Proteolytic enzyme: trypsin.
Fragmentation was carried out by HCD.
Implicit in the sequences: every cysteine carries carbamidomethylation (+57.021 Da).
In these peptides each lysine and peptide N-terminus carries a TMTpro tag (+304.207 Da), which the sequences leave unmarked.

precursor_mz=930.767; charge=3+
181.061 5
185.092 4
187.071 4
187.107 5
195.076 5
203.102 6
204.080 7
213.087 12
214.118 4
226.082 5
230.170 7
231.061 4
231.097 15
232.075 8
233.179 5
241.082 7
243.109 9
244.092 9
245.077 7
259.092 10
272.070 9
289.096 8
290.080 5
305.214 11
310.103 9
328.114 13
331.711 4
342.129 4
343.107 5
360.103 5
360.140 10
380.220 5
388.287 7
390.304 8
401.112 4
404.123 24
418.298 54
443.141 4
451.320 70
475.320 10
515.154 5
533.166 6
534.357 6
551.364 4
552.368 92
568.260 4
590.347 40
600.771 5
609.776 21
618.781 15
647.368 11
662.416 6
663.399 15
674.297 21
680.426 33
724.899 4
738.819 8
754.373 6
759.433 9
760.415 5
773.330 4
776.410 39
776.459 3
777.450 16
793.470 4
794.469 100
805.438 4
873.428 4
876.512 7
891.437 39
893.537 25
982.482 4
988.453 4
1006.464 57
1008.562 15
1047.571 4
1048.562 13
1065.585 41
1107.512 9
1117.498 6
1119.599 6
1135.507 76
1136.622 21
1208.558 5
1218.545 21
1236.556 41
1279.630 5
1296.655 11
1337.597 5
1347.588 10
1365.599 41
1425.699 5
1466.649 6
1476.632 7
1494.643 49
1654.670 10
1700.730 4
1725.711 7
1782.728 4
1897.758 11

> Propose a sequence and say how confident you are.
IGDGEDDETEECAGDVNQTK (0.99)

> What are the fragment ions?
451.320 -> y1 | 552.368 -> y2 | 680.426 -> y3 | 794.469 -> y4 | 893.537 -> y5 | 1008.562 -> y6 | 1065.585 -> y7 | 1136.622 -> y8 | 1296.655 -> y9 | 1425.699 -> y10 | 418.298 -> b1 | 475.320 -> b2 | 590.347 -> b3 | 647.368 -> b4 | 776.410 -> b5 | 891.437 -> b6 | 1006.464 -> b7 | 1135.507 -> b8 | 1236.556 -> b9 | 1365.599 -> b10 | 1494.643 -> b11 | 1654.670 -> b12 | 1725.711 -> b13 | 1782.728 -> b14 | 1897.758 -> b15 | 534.357 -> y2-H2O | 662.416 -> y3-H2O | 663.399 -> y3-NH3 | 331.711 -> y3-H2O 2+ | 776.459 -> y4-H2O | 777.450 -> y4-NH3 | 876.512 -> y5-NH3 | 1047.571 -> y7-H2O | 1048.562 -> y7-NH3 | 1119.599 -> y8-NH3 | 1279.630 -> y9-NH3 | 873.428 -> b6-H2O | 988.453 -> b7-H2O | 1117.498 -> b8-H2O | 1218.545 -> b9-H2O | 1347.588 -> b10-H2O | 1476.632 -> b11-H2O | 390.304 -> a1 | 1107.512 -> a8 | 1208.558 -> a9 | 1337.597 -> a10 | 1466.649 -> a11 | 187.071 -> int GE | 203.102 -> int ET-CO | 204.080 -> int CA-CO | 213.087 -> int ET-H2O | 214.118 -> int VN | 231.061 -> int DD | 231.097 -> int ET | 232.075 -> int CA | 241.082 -> int EE-H2O | 243.109 -> int NQ | 244.092 -> int AGD | 245.077 -> int ED | 259.092 -> int EE | 272.070 -> int EC-H2O | 289.096 -> int CAG | 290.080 -> int EC | 342.129 -> int ETE-H2O | 360.103 -> int EDD | 360.140 -> int ETE | 404.123 -> int CAGD | 305.214 -> whole tag

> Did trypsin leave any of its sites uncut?
None.

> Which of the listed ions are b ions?
b1, b2, b3, b4, b5, b6, b7, b8, b9, b10, b11, b12, b13, b14 and b15.